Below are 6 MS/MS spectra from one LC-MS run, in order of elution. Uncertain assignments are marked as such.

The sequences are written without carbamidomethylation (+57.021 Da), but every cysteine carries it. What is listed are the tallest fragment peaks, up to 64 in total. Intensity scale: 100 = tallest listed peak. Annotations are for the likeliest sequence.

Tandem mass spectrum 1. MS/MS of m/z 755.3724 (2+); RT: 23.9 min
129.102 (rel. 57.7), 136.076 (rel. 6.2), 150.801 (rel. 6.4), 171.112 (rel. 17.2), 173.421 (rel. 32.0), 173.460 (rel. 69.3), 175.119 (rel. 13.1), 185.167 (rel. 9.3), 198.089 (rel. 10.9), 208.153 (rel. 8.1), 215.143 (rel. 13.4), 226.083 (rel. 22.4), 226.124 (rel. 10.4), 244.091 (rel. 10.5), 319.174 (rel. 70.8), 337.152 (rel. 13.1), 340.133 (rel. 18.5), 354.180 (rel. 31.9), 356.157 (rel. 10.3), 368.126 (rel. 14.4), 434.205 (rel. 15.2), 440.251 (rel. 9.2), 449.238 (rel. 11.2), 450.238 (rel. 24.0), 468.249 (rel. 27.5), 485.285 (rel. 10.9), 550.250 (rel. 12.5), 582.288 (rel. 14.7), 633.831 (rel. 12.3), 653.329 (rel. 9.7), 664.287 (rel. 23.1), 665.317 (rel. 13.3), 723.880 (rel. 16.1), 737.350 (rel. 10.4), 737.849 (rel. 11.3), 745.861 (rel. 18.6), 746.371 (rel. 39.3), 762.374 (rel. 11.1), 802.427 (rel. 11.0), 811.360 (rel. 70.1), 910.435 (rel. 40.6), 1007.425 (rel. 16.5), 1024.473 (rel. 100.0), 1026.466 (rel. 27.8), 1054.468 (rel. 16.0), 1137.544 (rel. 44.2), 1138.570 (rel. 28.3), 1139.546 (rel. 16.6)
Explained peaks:
y(1): 175.12
b(2)-H2O: 226.08
b(2): 244.09
y(3): 319.17
b(3)-H2O: 354.18
y(4): 434.21
b(4)-NH3: 468.25
b(5)-NH3: 582.29
y(6): 664.29
prec-H2O²⁺: 745.86
prec-NH3²⁺: 746.37
y(7): 811.36
y(8): 910.44
y(9)-NH3: 1007.43
y(9): 1024.47
y(10): 1137.54
Best candidate: QDKINVFTEDGSR selected as M+1 (confidence 99%)

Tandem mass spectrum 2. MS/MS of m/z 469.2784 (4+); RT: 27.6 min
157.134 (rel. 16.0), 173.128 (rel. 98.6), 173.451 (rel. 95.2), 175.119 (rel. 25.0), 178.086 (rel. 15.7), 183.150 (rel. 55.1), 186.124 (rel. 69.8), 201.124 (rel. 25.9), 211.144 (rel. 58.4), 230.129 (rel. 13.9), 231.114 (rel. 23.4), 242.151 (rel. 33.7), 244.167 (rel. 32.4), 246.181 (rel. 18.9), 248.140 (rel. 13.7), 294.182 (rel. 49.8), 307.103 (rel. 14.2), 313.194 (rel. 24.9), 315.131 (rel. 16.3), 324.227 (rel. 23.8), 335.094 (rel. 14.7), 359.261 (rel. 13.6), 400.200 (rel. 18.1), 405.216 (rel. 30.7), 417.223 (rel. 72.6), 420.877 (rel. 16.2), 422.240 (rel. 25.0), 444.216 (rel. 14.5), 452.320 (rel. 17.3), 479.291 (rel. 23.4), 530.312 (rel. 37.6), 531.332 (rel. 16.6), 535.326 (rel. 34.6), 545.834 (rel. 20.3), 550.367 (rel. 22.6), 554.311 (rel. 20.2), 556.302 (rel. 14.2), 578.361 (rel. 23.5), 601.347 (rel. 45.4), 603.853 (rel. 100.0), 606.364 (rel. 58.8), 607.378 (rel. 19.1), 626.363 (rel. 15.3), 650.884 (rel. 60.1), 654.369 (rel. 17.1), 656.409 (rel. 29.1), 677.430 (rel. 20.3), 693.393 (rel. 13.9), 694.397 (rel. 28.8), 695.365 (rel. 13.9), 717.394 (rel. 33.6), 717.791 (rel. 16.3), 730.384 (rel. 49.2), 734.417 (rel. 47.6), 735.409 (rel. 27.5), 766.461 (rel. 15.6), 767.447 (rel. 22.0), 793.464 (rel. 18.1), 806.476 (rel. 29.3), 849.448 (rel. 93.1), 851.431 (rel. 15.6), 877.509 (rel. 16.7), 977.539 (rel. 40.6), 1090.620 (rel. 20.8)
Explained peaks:
b(2): 242.15
y(2): 294.18
internal N[Deamidated]QA: 315.13
internal PII: 324.23
y(3)-NH3: 405.22
y(3): 422.24
internal KPII: 452.32
y(4): 535.33
y(5): 606.36
b(11)-NH3²⁺: 626.36
y(11)²⁺: 650.88
b(6)-NH3: 654.37
y(6)-NH3: 717.39
y(6): 734.42
b(7)-H2O: 766.46
b(7)-NH3: 767.45
y(7): 849.45
y(8): 977.54
y(9): 1090.62
Best candidate: IQFGKPIIKN[Deamidated]QALQFK (confidence 95%)

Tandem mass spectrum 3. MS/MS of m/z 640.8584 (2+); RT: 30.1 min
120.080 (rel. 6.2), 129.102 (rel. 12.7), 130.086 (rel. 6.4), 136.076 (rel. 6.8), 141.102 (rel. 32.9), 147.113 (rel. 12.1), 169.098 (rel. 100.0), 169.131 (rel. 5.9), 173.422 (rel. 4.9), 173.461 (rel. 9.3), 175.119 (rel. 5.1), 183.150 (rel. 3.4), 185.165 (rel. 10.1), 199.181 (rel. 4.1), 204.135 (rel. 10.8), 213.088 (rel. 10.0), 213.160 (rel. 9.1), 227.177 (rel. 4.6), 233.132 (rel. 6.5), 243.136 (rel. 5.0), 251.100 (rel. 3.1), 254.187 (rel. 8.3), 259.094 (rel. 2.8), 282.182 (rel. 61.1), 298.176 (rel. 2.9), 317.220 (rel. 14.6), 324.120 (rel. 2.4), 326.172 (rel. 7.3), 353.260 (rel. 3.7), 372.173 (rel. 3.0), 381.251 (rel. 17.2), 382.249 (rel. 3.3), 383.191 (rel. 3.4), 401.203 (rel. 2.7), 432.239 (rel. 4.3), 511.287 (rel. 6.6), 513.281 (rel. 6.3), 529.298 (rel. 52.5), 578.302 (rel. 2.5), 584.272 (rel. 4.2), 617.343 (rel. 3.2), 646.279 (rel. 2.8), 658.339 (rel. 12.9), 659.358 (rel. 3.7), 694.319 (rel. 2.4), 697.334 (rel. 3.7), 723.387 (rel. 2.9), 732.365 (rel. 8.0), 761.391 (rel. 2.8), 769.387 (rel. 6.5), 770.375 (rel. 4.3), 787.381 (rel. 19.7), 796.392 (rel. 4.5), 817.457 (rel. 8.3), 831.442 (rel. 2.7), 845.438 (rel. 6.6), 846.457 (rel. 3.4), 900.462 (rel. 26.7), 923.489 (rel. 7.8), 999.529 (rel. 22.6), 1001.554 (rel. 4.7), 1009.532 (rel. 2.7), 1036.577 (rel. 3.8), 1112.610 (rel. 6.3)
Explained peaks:
y(1)-H2O: 129.10
y(1)-NH3: 130.09
a(2): 141.10
y(1): 147.11
b(2): 169.10
internal IV-CO: 185.17
y(2): 204.14
internal PD: 213.09
internal IV: 213.16
internal IE: 243.14
a(3): 254.19
internal EE: 259.09
b(3): 282.18
y(3): 317.22
internal PDL: 326.17
internal IEE: 372.17
b(4): 381.25
internal PDLG: 383.19
y(4): 432.24
y(5)-H2O: 511.29
y(5): 529.30
y(6): 658.34
y(7)-H2O: 769.39
y(7): 787.38
y(8): 900.46
y(9): 999.53
y(10): 1112.61
Best candidate: [Delta:H(2)C(2)]-AAIVIEEPDLGK (confidence 85%)

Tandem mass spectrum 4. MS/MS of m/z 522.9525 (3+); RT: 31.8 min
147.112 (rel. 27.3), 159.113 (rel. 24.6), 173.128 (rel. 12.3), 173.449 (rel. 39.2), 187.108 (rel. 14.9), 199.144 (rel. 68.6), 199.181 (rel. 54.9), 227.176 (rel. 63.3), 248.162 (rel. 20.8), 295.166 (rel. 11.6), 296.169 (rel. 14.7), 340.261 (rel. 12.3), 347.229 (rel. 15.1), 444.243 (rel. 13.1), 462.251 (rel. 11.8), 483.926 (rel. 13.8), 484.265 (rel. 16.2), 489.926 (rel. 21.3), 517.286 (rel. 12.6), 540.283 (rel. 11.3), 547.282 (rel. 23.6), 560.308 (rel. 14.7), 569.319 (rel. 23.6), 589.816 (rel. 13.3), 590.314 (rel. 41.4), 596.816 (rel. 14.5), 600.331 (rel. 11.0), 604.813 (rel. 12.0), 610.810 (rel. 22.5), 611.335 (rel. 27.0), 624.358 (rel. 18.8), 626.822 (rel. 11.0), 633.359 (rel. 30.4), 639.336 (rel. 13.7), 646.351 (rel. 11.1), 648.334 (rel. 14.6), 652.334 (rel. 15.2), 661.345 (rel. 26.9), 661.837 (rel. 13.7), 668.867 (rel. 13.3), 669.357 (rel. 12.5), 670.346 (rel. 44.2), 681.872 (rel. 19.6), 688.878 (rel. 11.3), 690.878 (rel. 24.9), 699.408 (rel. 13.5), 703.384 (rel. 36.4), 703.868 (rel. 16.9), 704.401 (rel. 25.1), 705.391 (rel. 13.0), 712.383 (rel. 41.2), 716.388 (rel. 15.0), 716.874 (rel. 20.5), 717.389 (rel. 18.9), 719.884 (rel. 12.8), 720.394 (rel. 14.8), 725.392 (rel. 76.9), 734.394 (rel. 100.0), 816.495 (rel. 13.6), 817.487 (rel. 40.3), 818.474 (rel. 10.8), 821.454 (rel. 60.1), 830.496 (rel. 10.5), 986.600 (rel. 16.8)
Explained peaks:
y(1): 147.11
a(2): 159.11
b(2): 187.11
y(2): 248.16
y(8)²⁺: 484.27
prec-NH3³⁺: 517.29
y(10)-H2O²⁺: 560.31
y(10)²⁺: 569.32
b(6): 600.33
y(11)-H2O²⁺: 624.36
y(11)²⁺: 633.36
y(12)-H2O²⁺: 681.87
y(12)²⁺: 690.88
b(7): 699.41
y(13)-H2O²⁺: 725.39
y(13)²⁺: 734.39
Best candidate: VSDKIGVIENLLTK plus a calcium ion in place of two protons (+37.947 Da), site not determined (confidence 90%)

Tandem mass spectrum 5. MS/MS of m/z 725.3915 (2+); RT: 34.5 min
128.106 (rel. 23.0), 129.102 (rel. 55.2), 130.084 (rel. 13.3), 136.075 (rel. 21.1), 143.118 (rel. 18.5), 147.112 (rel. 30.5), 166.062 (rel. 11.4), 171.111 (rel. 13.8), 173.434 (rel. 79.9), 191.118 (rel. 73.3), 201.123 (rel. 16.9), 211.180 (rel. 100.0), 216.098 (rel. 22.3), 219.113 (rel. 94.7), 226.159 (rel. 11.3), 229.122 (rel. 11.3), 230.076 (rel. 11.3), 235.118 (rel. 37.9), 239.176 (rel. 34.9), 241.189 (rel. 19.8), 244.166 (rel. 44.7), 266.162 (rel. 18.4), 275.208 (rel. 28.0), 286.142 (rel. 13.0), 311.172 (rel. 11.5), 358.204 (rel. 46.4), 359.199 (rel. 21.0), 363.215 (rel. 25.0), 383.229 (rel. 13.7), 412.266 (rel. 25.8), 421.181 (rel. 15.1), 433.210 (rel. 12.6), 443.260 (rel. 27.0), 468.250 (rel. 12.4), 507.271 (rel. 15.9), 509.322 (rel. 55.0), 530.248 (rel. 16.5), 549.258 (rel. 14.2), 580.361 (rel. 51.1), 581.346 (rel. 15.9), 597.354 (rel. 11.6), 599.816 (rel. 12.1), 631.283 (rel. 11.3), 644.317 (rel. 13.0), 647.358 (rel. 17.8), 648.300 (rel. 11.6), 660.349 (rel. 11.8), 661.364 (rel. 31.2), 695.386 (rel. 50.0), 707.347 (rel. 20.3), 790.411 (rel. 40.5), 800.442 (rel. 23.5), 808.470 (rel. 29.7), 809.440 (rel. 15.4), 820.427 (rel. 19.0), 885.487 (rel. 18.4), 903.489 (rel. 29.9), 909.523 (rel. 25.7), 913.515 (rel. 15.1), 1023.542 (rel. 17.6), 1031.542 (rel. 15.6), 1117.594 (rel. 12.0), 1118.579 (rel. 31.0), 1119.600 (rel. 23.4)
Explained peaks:
y(1)-H2O: 129.10
y(1)-NH3: 130.08
y(1): 147.11
a(2): 191.12
b(2): 219.11
y(2): 244.17
y(3): 358.20
internal IEW[Trp->Kynurenin]: 433.21
y(8)-H2O²⁺: 507.27
y(5): 661.36
y(6): 790.41
y(7)-H2O: 885.49
y(7): 903.49
y(8): 1031.54
y(9): 1118.58
Best candidate: AFLSQIEW[Trp->Kynurenin]LNPK (confidence 90%)

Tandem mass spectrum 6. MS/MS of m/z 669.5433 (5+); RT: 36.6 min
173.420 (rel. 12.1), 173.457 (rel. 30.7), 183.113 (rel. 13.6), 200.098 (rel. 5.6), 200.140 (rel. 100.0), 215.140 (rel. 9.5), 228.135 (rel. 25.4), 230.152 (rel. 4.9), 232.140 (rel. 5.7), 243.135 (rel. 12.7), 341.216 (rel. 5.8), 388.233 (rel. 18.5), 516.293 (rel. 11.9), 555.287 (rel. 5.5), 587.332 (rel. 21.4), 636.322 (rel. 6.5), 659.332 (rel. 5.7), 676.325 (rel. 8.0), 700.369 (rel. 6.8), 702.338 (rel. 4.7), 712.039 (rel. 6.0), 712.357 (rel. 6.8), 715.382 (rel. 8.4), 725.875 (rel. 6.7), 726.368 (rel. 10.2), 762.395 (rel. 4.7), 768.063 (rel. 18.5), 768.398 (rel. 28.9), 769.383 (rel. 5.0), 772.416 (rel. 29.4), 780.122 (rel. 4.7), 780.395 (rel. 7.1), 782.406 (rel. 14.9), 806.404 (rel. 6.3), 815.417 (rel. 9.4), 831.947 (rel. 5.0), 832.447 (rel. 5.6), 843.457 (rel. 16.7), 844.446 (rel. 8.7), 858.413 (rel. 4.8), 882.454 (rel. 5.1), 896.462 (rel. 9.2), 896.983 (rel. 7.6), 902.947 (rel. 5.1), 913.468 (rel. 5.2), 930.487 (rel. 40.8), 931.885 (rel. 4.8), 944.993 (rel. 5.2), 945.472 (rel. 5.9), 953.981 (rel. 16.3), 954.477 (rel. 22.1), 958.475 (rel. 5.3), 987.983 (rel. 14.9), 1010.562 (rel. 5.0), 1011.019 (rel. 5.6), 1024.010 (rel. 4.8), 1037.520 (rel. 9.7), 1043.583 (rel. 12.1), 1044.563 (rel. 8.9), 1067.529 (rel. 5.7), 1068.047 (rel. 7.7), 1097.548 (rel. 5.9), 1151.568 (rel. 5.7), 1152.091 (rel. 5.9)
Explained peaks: no assignments
Best candidate: not identified

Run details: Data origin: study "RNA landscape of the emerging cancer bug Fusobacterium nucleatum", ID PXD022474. Source species: Fusobacterium nucleatum subsp. nucleatum ATCC 23726. Sample details: strain: ATCC 23726. The sample was digested using trypsin. Instrument: Orbitrap Fusion (fragmentation by HCD).